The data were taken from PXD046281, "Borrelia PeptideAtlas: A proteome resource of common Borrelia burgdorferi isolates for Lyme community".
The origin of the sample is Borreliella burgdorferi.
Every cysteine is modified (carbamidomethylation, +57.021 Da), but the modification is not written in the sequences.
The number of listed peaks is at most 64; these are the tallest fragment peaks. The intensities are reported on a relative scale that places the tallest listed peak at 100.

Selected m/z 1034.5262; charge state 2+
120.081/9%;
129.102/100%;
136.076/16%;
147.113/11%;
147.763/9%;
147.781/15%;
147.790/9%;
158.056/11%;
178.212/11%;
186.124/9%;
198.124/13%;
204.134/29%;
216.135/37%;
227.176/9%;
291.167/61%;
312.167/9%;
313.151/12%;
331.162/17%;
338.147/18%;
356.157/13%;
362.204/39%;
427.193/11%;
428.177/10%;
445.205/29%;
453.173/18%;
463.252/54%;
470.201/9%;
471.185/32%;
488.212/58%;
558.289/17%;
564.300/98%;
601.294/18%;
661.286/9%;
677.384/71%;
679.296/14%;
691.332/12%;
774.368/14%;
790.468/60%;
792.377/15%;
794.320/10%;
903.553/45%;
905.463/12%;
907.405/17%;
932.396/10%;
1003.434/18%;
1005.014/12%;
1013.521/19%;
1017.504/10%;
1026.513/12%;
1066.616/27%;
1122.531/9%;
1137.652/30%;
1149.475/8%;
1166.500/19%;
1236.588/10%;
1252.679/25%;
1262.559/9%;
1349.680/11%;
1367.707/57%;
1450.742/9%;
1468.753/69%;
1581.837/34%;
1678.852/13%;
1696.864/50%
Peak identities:
129.102,y1-18
136.076,imm Y
147.113,y1
186.124,y2-18
198.124,SK-18 internal
204.134,y2
216.135,SK internal
227.176,LL internal
291.167,y3
313.151,SKD-18 internal
331.162,SKD internal
362.204,y4
463.252,y5
564.300,y6
677.384,y7
790.468,y8
903.553,y9
1066.616,y10
1137.652,y11
1252.679,y12
1367.707,y13
1450.742,y14-18
1468.753,y14
1581.837,y15
1678.852,y16-18
1696.864,y16
Proposed peptide: (ac)-NSKDLTDDAYLLLTTASGK
Match confidence: 0.99
Competing matches: n/a
PTMs: acetylation on the N-terminus
Chemical formula: C89H146N22O34
Calculated monoisotopic mass: 2067.0372 Da
Intensity explained: 64%
Observed mass: 2067.038 Da
Order taken from the database: N1-K3